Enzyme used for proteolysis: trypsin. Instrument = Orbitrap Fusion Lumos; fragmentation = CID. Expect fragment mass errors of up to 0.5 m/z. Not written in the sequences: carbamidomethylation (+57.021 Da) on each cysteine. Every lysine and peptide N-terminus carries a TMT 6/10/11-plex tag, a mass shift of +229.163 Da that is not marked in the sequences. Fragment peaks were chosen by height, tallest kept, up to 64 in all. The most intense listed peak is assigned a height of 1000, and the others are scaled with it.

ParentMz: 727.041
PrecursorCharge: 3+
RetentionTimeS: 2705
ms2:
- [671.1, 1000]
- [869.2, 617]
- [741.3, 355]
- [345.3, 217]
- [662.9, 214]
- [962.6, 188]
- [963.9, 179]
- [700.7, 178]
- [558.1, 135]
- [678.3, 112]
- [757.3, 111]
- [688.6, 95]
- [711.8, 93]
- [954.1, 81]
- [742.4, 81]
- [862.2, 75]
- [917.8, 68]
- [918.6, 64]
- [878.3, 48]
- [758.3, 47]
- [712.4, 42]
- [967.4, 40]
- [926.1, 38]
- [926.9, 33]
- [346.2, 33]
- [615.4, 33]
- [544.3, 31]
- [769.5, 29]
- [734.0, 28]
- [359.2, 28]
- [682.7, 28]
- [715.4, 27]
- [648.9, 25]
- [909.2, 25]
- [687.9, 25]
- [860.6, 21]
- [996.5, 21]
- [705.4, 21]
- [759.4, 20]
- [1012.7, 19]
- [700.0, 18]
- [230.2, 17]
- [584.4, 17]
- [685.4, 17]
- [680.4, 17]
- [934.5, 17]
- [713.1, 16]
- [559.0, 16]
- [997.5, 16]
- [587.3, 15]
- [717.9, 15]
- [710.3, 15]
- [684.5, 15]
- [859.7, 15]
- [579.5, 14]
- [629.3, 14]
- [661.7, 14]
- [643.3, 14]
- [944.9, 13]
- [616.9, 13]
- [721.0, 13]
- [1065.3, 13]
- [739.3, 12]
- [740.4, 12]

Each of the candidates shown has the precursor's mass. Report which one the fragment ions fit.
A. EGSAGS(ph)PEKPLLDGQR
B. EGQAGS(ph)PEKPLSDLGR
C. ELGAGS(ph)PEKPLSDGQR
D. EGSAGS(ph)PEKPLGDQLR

B. Compare the matched b and y ions: 2 for A, 12 for B, 2 for C and 2 for D.

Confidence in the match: very high, 99%
Interpreted peaks: 671.1 is y10^2; 869.2 is b13-H3PO4^2; 741.3 is b6-H3PO4; 345.3 is y3; 662.9 is b9-H3PO4^2; 558.1 is y8^2; 757.3 is y7; 711.8 is b9^2 or b10-H3PO4^2; 954.1 is b15-H3PO4^2; 742.4 is b6-H3PO4 isotope; 862.2 is y15-H3PO4^2; 758.3 is y7 isotope; 967.4 is b8-H3PO4; 615.4 is b4; 544.3 is b3; 769.5 is y13-H3PO4^2; 734.0 is y12-H3PO4^2; 359.2 is b1; 860.6 is b12^2; 705.4 is y11-H3PO4^2